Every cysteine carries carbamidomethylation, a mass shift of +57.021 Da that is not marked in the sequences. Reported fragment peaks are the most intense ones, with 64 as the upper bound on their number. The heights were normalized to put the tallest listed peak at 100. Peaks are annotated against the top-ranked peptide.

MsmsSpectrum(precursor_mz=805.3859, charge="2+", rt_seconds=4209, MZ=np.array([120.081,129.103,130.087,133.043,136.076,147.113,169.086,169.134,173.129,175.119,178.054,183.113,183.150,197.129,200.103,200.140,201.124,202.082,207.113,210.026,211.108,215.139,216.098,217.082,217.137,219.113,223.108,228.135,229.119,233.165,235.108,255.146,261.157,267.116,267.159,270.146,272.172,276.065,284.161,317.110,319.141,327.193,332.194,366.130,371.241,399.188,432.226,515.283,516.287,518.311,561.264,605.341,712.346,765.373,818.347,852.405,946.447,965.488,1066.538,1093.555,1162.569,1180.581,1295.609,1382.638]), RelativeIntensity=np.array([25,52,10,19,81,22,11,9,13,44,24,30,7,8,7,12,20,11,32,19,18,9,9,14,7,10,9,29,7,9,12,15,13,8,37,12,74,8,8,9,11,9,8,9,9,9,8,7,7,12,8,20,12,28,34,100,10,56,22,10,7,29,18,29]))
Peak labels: y1 +R (175.119), y2 +P (272.172), y3 +V (371.241), y4 +F (518.311), y5 +S (605.341), y6 +C (765.373), y7 +S (852.405), y8 +L (965.488), y9 +T (1066.538), y10 +N (1180.581), y11 +D (1295.609), y12 +S (1382.638), b2 +LN (228.135), y2-NH3 (255.146), y10-H2O (1162.569), b2-NH3 (211.108), a2 (200.140), internal VP-CO (169.134), internal LS-CO (173.129), internal LS-H2O (183.113), internal VP (197.129), internal LS (201.124), internal NS (202.082), internal SF-CO (207.113), internal TL (215.139), internal NT (216.098), internal SF (235.108), internal NSD (317.110), imm(F) (120.081), imm(C(cam)) (133.043)
Top hit: LNSDNTLSCSFVPR
Match probability: 99%
PTMs: only the fixed ones
Theoretical neutral mass: 1608.7566 Da
Explained intensity: 58%
Bond coverage: 12 of 13
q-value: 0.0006
Residues the ladder does not order: L1-N2

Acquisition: Proteolytic enzyme: trypsin. Data were collected with HCD fragmentation on Q Exactive.